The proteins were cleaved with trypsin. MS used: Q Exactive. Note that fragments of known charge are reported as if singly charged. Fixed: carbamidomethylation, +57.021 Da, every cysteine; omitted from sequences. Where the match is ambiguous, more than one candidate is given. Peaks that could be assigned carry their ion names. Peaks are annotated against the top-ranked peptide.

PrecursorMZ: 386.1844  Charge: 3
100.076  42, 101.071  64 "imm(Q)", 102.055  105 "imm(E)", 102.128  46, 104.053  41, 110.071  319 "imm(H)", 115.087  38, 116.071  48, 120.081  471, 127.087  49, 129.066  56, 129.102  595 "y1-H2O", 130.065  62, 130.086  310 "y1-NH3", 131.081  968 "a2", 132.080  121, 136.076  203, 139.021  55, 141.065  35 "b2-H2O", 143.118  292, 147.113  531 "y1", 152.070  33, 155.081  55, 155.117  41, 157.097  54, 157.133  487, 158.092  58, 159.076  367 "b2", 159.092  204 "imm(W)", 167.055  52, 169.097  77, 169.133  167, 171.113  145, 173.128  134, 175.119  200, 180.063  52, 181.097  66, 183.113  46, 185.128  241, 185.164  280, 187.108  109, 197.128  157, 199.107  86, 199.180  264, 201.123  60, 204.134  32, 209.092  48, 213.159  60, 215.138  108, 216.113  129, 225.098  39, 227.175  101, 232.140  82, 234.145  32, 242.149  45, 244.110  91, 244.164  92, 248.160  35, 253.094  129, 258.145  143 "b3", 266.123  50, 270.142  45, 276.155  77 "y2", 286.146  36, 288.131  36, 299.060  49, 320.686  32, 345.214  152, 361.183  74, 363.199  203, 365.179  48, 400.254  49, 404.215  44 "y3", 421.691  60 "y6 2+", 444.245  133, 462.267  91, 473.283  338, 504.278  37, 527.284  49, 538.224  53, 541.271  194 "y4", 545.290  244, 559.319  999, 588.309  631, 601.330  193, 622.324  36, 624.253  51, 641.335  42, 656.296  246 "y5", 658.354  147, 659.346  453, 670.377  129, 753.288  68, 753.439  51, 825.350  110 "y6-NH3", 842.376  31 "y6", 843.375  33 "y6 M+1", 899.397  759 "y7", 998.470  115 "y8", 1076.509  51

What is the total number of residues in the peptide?
Number of residues: 10.

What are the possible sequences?
SAVGWDHQEK [99%]

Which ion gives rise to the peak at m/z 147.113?
The ion y1 accounts for m/z 147.113: the last residue (K), charge 1+.

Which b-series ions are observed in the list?
b2 and b3.